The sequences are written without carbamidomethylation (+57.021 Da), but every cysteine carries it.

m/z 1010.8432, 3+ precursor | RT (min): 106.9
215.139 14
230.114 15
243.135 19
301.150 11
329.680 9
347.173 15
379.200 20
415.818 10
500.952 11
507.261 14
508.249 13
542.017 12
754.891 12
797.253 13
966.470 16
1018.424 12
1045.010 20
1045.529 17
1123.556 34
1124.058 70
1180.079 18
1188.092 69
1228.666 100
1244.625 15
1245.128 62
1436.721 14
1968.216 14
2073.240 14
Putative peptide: ELATQLEGTGVTCYAAHPGPVNSELFLR [0.60]
Neutral mass: 3029.508 Da
Fragment annotation: {"y(11)": 1228.666, "y(17)++": 966.470, "y(21)++": 1123.556, "y(22)++": 1188.092, "y(23)++": 1244.625, "b(2)": 243.135, "a(2)": 215.139, "internal TQ": 230.114, "internal ATQ": 301.150, "y(21)++ isotope": 1124.058}

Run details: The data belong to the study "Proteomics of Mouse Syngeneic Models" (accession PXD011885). Taxonomy: Mus musculus. The proteins had been digested by trypsin. These are HCD spectra acquired on Q Exactive.